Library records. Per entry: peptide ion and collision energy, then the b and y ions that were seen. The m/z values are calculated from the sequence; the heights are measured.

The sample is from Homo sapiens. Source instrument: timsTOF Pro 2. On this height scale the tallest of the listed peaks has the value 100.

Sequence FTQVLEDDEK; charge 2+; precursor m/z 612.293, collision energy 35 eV
peak 276.155 I=100 (y2+); peak 391.182 I=78 (y3+); peak 506.209 I=30 (y4+); peak 635.252 I=82 (y5+); peak 748.336 I=91 (y6+); peak 833.404 I=39 (b7+); peak 847.404 I=85 (y7+); peak 975.463 I=54 (y8+)
peak 1077.474 I=35 (b9+)

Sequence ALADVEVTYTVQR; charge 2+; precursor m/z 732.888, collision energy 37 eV
peak 256.166 I=47 (b3+); peak 303.178 I=81 (y2+); peak 371.193 I=100 (b4+); peak 402.246 I=37 (y3+); peak 470.261 I=25 (b5+); peak 503.294 I=25 (y4+); peak 599.304 I=72 (b6+); peak 666.357 I=27 (y5+)
peak 698.372 I=58 (b7+); peak 767.405 I=35 (y6+); peak 799.420 I=29 (b8+); peak 866.473 I=47 (y7+); peak 995.516 I=41 (y8+); peak 1063.531 I=33 (b10+); peak 1094.584 I=41 (y9+); peak 1209.611 I=46 (y10+)
peak 1280.648 I=16 (y11+)

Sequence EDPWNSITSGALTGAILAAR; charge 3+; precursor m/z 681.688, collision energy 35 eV
peak 317.193 I=60 (y3+); peak 342.130 I=53 (b3+); peak 386.737 I=100 (y8++); peak 430.277 I=43 (y4+); peak 528.209 I=52 (b4+); peak 543.361 I=60 (y5+); peak 614.398 I=63 (y6+); peak 671.420 I=33 (y7+)
peak 729.284 I=15 (b6+); peak 772.468 I=47 (y8+); peak 842.368 I=22 (b7+); peak 885.552 I=38 (y9+); peak 943.416 I=44 (b8+); peak 956.589 I=50 (y10+); peak 1158.506 I=16 (b11+)

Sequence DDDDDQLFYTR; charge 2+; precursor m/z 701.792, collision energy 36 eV
peak 231.061 I=100 (b2+); peak 346.088 I=52 (b3+); peak 439.230 I=62 (y3+); peak 461.115 I=95 (b4+); peak 576.142 I=57 (b5+); peak 586.298 I=69 (y4+); peak 699.382 I=34 (y5+); peak 704.201 I=79 (b6+)
peak 817.285 I=63 (b7+); peak 827.441 I=70 (y6+); peak 942.468 I=13 (y7+); peak 1057.495 I=41 (y8+); peak 1172.522 I=52 (y9+)

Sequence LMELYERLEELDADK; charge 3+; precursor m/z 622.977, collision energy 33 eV
peak 245.132 I=49 (b2+); peak 262.140 I=47 (y2+); peak 333.177 I=54 (y3+); peak 374.174 I=46 (b3+); peak 448.204 I=51 (y4+); peak 561.288 I=58 (y5+); peak 609.304 I=69 (y10++); peak 690.836 I=82 (y11++)
peak 710.363 I=42 (b11++); peak 747.378 I=39 (y12++); peak 803.395 I=57 (b13++); peak 811.899 I=100 (y13++); peak 877.419 I=70 (y14++); peak 1217.601 I=38 (y10+); peak 1306.635 I=46 (b10+); peak 1493.748 I=43 (y12+)

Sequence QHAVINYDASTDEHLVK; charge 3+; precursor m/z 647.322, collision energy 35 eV
peak 246.181 I=82 (y2+); peak 266.125 I=49 (b2+); peak 337.162 I=72 (b3+); peak 359.265 I=6 (y3+); peak 421.224 I=52 (y7++); peak 436.230 I=100 (b4+); peak 464.740 I=70 (y8++); peak 496.324 I=59 (y4+)
peak 549.314 I=47 (b5+); peak 550.262 I=34 (b10++); peak 557.772 I=60 (y10++); peak 625.367 I=62 (y5+); peak 639.304 I=56 (y11++); peak 663.357 I=62 (b6+); peak 740.394 I=34 (y6+); peak 826.421 I=45 (b7+)
peak 837.920 I=69 (y15++); peak 841.441 I=42 (y7+); peak 906.450 I=32 (y16++); peak 928.473 I=57 (y8+); peak 941.448 I=32 (b8+); peak 999.511 I=88 (y9+); peak 1012.485 I=8 (b9+); peak 1114.537 I=30 (y10+)
peak 1277.601 I=43 (y11+); peak 1444.634 I=34 (b13+); peak 1504.728 I=15 (y13+)

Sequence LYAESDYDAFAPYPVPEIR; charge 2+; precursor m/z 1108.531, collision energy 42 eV
peak 417.246 I=82 (y3+); peak 477.234 I=75 (b4+); peak 514.298 I=91 (y4+); peak 679.293 I=100 (b6+); peak 710.420 I=65 (y6+); peak 873.483 I=100 (y7+); peak 970.536 I=28 (y8+); peak 1028.421 I=59 (b9+)
peak 1041.573 I=81 (y9+); peak 1175.489 I=50 (b10+); peak 1246.526 I=74 (b11+); peak 1343.579 I=71 (b12+); peak 1374.705 I=94 (y12+); peak 1506.642 I=31 (b13+)

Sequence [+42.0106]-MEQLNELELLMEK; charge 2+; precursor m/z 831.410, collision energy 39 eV
peak 276.155 I=69 (y2+); peak 303.101 I=63 (b2+); peak 407.196 I=68 (y3+); peak 431.159 I=100 (b3+); peak 520.280 I=76 (y4+); peak 544.244 I=57 (b4+); peak 633.364 I=47 (y5+); peak 762.407 I=70 (y6+)
peak 787.329 I=51 (b6+); peak 875.491 I=20 (y7+); peak 1004.533 I=64 (y8+); peak 1029.456 I=53 (b8+); peak 1118.576 I=24 (y9+); peak 1231.660 I=56 (y10+)